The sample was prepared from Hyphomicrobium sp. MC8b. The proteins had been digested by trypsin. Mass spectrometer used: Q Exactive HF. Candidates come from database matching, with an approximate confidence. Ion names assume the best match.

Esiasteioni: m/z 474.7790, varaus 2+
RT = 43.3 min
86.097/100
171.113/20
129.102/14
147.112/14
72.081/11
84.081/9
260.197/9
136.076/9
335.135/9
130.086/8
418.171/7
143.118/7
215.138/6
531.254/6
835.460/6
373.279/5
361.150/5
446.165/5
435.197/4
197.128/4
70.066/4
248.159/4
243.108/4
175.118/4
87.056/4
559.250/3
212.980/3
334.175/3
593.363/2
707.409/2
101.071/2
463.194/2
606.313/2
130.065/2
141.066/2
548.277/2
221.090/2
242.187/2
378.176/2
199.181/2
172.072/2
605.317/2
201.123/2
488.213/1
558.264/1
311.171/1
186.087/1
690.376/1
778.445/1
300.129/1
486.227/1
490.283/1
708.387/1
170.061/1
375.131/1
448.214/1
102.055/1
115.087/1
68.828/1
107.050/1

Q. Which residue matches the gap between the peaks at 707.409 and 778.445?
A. The spacing of 71.036 matches alanine (A), whose residue mass is 71.037.

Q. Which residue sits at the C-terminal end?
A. Lysine, written K.

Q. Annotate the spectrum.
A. 147.112 y1 +K; 260.197 y2 +L; 373.279 y3 +I; 593.363 y5 +GY; 707.409 y6 +N; 778.445 y7 +A; 835.460 y8 +G; 171.113 b2 +LG; 129.102 y1-H2O; 130.086 y1-NH3; 242.187 y2-H2O; 690.376 y6-NH3; 558.264 b6-H2O; 559.250 b6-NH3; 143.118 a2; 172.072 int NG; 186.087 int AN; 221.090 int GY; 243.108 int GAN; 300.129 int GANG; 334.175 int GYI; 335.135 int NGY; 448.214 int NGYI; 84.081 Imm-K-NH3; 86.097 Imm-L/I; 87.056 Imm-N; 136.076 Imm-Y

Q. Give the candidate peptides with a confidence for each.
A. LGANGYILK [high]

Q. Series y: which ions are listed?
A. y1, y2, y3, y5, y6, y7 and y8.

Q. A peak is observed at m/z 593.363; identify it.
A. The peak at m/z 593.363 is y5: the last 5 residues (GYILK), charge 1+.

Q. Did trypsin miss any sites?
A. Missed sites: 0.

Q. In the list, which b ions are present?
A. b2.